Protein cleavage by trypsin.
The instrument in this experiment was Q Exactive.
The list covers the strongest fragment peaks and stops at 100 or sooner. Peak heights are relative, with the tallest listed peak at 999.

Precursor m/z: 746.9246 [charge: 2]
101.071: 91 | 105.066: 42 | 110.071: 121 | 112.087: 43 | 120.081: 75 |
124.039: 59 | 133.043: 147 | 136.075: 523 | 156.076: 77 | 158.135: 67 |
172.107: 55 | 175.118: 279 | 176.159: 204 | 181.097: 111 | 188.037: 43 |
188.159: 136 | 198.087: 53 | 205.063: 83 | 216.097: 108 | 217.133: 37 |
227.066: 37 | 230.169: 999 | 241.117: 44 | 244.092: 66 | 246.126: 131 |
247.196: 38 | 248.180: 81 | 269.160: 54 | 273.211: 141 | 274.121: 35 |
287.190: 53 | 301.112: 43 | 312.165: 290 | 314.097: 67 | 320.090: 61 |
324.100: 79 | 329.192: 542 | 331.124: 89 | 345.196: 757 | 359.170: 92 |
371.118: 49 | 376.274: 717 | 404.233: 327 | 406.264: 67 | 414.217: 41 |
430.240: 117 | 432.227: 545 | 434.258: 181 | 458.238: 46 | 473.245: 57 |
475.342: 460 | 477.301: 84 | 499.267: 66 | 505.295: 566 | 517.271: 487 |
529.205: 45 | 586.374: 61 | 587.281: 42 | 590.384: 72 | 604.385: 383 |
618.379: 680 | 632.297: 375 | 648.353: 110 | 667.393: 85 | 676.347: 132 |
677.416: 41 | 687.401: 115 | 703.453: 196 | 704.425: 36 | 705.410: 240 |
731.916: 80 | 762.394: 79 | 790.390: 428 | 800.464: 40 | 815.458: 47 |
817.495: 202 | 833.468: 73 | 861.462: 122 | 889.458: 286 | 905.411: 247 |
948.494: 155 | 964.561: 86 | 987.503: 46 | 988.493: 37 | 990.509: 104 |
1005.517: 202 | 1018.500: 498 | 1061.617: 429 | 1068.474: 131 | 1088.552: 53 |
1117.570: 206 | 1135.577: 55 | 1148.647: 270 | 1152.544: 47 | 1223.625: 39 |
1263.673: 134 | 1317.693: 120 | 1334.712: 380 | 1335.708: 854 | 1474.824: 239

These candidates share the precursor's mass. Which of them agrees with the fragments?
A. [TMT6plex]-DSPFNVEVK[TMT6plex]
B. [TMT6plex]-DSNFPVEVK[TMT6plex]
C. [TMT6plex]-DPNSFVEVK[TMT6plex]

Option: A; peptide: [TMT6plex]-DSPFNVEVK[TMT6plex].

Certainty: 0.99
Assignments:
376.274  y1
475.342  y2
604.385  y3
703.453  y4
817.495  y5
964.561  y6
1061.617  y7
1148.647  y8
345.196  b1
432.227  b2
676.347  b4
790.390  b5
889.458  b6
1018.500  b7
1117.570  b8
586.374  y3-H2O
800.464  y5-NH3
414.217  b2-H2O
404.233  a2
648.353  a4
762.394  a5
861.462  a6
990.509  a7
359.170  int PFN
458.238  int PFNV
587.281  int PFNVE
120.081  imm F
230.169  cleaved tag